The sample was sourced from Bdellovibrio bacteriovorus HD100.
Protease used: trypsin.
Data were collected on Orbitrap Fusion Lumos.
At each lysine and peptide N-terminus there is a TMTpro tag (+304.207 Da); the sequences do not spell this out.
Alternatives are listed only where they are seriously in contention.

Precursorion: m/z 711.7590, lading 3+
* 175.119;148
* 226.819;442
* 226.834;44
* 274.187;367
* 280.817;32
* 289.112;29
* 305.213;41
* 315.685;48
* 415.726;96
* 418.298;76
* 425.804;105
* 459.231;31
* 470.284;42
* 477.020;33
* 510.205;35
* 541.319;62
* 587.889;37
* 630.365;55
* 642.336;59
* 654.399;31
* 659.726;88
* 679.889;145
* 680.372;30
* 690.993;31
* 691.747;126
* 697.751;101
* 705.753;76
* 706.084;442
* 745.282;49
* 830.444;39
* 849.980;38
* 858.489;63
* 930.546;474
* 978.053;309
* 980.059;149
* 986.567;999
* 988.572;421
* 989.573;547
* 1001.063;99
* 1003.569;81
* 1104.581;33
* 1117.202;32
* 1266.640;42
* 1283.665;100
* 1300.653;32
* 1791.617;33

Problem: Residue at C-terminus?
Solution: Residue: arginine (R).

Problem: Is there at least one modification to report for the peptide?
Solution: The answer is no.

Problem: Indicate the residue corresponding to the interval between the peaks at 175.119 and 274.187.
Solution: Gap: 99.068 | Match: valine (V) | Residue mass: 99.068

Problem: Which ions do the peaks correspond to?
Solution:
175.119 → y1
274.187 → y2
630.365 → y5
315.685 → y5 2+
830.444 → y7
415.726 → y7 2+
1283.665 → y11
642.336 → y11 2+
858.489 → y12 2+
418.298 → b1
425.804 → b2 2+
587.889 → b5 2+
930.546 → b11 2+
1266.640 → y11-NH3
849.980 → y12-NH3 2+
705.753 → precursor-H2O 3+
706.084 → precursor-NH3 3+
305.213 → whole tag

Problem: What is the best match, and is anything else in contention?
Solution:
#1 IKPQVEAERAEVR	very high

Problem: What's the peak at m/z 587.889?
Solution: The signal at m/z 587.889 is annotated b5 2+: the first 5 residues (IKPQV), charge 2+.

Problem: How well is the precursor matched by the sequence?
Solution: Theory gives m/z 711.7594; the error is then -0.5 ppm.

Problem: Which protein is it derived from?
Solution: Protein translocase subunit SecA (secA, Q6MR29), residues 524 to 536.

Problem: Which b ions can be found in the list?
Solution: b1, b2, b5 and b11.